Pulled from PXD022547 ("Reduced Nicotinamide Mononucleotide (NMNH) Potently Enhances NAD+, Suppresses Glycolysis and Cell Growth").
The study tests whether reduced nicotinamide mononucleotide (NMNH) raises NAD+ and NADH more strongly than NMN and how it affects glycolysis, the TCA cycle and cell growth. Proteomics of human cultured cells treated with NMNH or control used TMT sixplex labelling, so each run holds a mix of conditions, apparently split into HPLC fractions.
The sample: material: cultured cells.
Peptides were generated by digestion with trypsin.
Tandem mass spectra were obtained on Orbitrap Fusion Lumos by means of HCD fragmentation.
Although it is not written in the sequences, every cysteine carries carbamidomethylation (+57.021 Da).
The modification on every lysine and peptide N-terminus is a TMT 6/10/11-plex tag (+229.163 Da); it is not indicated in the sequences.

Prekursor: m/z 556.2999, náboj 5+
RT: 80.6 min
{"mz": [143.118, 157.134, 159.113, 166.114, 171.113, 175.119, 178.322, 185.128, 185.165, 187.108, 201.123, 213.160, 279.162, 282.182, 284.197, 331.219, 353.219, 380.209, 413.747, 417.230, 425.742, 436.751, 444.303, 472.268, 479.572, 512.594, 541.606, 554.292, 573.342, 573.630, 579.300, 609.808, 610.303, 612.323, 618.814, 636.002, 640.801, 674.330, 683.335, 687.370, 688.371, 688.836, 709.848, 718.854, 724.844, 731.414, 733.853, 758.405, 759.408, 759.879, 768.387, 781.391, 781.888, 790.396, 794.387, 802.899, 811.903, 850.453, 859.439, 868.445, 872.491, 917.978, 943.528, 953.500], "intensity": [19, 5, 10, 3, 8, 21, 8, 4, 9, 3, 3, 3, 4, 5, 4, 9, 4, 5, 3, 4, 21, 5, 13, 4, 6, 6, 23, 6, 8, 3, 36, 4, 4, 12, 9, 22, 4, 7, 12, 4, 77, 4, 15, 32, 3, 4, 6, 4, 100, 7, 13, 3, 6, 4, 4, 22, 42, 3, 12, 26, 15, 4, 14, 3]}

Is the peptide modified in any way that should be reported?
Nope.

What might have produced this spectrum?
1. TIEDAIAVLSVAEEAADRHPERR (0.99)

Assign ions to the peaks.
y1 +R 175.119, y2^2 +R 166.114, y4^2 +PE 279.162, y6^2 +RH 425.742, y9^2 +AAD 554.292, y10^2 +E 618.814, y11^2 +E 683.335, y12^2 +A 718.854, y12^3 479.572, y13^2 +V 768.387, y13^3 512.594, y14^2 +S 811.903, y14^3 541.606, y15^2 +L 868.445, y15^3 579.300, y16^2 +V 917.978, y16^3 612.323, y17^2 +A 953.500, y17^3 636.002, b1 +T 331.219, b2 +I 444.303, b3 +E 573.342, b4 +D 688.371, b5 +A 759.408, b6 +I 872.491, b7 +A 943.528, y6-NH3^2 417.230, y10-H2O^2 609.808, y10-NH3^2 610.303, y11-H2O^2 674.330, y12-H2O^2 709.848, y13-NH3^2 759.879, y14-H2O^2 802.899, y15-H2O^2 859.439, a5 731.414, internal AV-CO 143.118, internal AI-CO 157.134, internal SV-CO 159.113, internal AV 171.113, internal AI 185.128, internal VL-CO 185.165, internal SV 187.108, internal LS 201.123, internal VL 213.160, internal IAV 284.197

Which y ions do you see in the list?
y1, y2, y4, y6, y9, y10, y11, y12, y13, y14, y15, y16 and y17.

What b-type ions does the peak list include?
b1, b2, b3, b4, b5, b6 and b7.

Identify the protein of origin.
Coiled-coil domain-containing protein 124 (CCDC124, Q96CT7), residues 146 to 168.

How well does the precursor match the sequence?
The mass error is -1.4 ppm, as the calculated m/z is 556.3007.